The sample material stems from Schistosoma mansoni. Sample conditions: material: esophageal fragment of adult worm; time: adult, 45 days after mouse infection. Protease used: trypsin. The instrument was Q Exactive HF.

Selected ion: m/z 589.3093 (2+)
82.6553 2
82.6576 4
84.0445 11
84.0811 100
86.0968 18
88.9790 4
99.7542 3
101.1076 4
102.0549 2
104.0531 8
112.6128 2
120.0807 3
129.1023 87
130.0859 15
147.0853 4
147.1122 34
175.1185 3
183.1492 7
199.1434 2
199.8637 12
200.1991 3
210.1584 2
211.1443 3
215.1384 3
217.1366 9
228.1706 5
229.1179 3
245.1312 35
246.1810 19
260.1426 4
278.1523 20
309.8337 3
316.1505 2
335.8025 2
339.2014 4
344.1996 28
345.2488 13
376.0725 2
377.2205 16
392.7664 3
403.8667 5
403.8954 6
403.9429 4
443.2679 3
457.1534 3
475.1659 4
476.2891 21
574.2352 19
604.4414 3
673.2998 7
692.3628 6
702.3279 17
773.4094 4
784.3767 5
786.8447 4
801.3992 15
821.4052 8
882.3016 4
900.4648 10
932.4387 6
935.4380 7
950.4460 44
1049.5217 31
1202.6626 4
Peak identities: [(147.1122, "y1 +K"), (278.1523, "y2 +M"), (377.2205, "y3 +V"), (476.2891, "y4 +V"), (692.3628, "y6 +TD"), (821.4052, "y7 +E"), (950.4460, "y8 +E"), (1049.5217, "y9 +V"), (228.1706, "b2 +KV"), (702.3279, "b6"), (801.3992, "b7 +V"), (900.4648, "b8 +V"), (129.1023, "y1-H2O"), (130.0859, "y1-NH3"), (260.1426, "y2-H2O"), (932.4387, "y8-H2O"), (210.1584, "b2-H2O"), (211.1443, "b2-NH3"), (339.2014, "b3-H2O"), (784.3767, "b7-NH3"), (101.1076, "a1"), (316.1505, "TDV internal"), (475.1659, "EETD internal"), (84.0445, "imm(E-H2O)"), (84.0811, "imm(K-NH3)"), (102.0549, "imm(E)"), (104.0531, "imm(M)")]
Ranked matches:
1) KVEETDVVMK | 0.99
Modifications: none; Chemical formula: C50H88N12O18S; Calculated monoisotopic mass: 1176.6060 Da; Precursor mass error: -1.7 ppm; Explained intensity: 65%; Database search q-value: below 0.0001; Precursor neutral mass: 1176.604 Da; Order not shown by the fragments: T5-D6